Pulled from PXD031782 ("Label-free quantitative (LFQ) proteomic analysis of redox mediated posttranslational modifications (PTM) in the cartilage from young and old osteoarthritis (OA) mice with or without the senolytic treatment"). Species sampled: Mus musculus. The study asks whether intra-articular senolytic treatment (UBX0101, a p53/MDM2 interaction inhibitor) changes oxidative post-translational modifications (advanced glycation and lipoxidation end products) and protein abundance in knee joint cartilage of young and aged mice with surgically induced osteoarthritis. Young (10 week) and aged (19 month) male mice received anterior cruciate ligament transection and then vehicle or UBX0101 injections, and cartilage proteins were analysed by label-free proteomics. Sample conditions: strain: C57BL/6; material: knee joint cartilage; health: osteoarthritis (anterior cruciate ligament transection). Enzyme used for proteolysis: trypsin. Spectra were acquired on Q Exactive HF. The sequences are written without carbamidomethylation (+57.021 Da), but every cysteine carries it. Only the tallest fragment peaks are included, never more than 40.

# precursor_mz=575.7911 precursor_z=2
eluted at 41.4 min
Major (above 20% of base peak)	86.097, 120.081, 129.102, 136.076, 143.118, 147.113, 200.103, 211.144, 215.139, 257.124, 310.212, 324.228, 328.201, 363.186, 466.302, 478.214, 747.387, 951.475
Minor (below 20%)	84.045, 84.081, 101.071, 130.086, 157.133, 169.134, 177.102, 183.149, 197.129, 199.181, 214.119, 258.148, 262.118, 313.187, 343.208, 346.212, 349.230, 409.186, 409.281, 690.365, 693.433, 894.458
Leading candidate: (carb)-GVGFGLVDSEK
ID confidence: very likely, 85%
Next best: something unlisted (long shot, 15%)
Modifications: carbamylation on the N-terminus | Elemental formula: C50H79N13O18 | Monoisotopic mass: 1149.5666 Da | Error: +0.9 ppm | Share of listed intensity explained: 58% | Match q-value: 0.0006 | Order taken from the database: G1-V2, L6-V7, S9-E10
Fragment assignments:
m/z 84.045: imm. E-H2O
m/z 84.081: imm. K-NH3
m/z 86.097: imm. L/I
m/z 120.081: imm. F
m/z 129.102: y1-H2O
m/z 130.086: y1-NH3
m/z 147.113: y1
m/z 200.103: b2
m/z 257.124: b3
m/z 258.148: y2-H2O
m/z 262.118: int. GFG
m/z 363.186: y3
m/z 478.214: y4
m/z 690.365: y6
m/z 747.387: y7
m/z 894.458: y8
m/z 951.475: y9